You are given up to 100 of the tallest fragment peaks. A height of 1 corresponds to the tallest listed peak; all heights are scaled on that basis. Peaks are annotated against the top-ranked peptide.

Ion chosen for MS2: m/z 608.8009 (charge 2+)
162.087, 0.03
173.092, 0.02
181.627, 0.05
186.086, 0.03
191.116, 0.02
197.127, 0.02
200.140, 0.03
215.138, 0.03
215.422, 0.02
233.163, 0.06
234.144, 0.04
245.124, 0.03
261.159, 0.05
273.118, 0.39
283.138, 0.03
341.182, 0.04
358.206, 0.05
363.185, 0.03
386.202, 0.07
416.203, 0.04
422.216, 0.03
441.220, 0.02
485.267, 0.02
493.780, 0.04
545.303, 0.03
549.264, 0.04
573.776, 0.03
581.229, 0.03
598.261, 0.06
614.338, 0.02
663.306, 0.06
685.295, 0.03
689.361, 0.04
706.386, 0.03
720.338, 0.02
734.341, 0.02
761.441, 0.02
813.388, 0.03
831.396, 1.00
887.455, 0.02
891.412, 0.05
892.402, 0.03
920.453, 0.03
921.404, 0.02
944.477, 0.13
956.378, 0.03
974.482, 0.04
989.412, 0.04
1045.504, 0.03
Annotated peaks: 186.086 -> internal-GQ, 234.144 -> y2, 245.124 -> a3, 273.118 -> b3, 283.138 -> internal-PAN, 358.206 -> a4, 363.185 -> y3, 386.202 -> b4, 416.203 -> y7++, 549.264 -> y4, 598.261 -> internal-PANWE, 663.306 -> y5, 685.295 -> internal-PANWES, 734.341 -> y6, 813.388 -> y7-H2O, 831.396 -> y7, 944.477 -> y8
Candidates:
- SGQLPANWESK | confident, 99%
Formula: C53H81N15O18; Termini: one end was not made by the enzyme; Order not shown by the fragments: S1-Q3, S10-K11

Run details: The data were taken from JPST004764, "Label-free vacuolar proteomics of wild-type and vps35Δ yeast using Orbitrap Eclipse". The sample was obtained from Saccharomyces cerevisiae. The proteins were cleaved with trypsin. Recorded with HCD fragmentation (instrument: Orbitrap Eclipse).